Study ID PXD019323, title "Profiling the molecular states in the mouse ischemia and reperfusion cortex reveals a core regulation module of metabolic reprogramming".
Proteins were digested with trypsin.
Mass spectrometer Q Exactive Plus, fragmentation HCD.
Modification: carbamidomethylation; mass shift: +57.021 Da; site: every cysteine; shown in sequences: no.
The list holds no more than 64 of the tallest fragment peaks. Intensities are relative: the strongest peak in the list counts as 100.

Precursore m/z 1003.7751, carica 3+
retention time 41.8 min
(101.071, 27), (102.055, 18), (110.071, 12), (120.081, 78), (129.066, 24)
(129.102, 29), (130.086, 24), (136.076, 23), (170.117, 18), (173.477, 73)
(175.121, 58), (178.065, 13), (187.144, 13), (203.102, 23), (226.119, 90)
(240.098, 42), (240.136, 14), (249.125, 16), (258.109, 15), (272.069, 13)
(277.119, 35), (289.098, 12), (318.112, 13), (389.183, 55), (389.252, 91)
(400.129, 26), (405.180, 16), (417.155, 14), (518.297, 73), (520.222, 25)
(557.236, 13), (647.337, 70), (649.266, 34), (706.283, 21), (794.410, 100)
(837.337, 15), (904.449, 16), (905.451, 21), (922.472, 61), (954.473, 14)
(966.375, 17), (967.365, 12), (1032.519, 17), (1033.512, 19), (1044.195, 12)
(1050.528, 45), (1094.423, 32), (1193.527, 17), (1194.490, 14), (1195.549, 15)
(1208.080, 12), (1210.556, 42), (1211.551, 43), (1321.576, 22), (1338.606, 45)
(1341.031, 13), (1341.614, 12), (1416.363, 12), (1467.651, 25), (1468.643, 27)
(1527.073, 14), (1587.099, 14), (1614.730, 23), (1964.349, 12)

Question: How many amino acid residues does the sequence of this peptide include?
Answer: Residues: 23.

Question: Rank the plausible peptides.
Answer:
  TTPQYMEGMEQVFEQCQQFEEK[hydroxyisobutyryl]R - strong, 90%

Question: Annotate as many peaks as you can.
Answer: 175.12 y1, 389.25 y2, 518.30 y3, 647.34 y4, 794.41 y5, 922.47 y6, 1050.53 y7, 1210.56 y8, 1338.61 y9, 1467.65 y10, 1614.73 y11, 203.10 b2, 904.45 y6-H2O, 905.45 y6-NH3, 1032.52 y7-H2O, 1033.51 y7-NH3, 1193.53 y8-NH3, 1321.58 y9-NH3, 226.12 int PQ, 240.10 int EQ-H2O, 249.13 int FE-CO, 258.11 int EQ, 277.12 int FE, 289.10 int QC, 318.11 int MEG, 389.18 int PQY, 405.18 int FEQ, 417.16 int QCQ, 520.22 int PQYM, 649.27 int PQYME, 101.07 imm Q, 102.06 imm E, 120.08 imm F, 136.08 imm Y, 1211.55 y8 13C, 1468.64 y10 13C

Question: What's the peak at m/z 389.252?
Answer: The signal at m/z 389.252 is annotated y2: the last 2 residues (KR), charge 1+.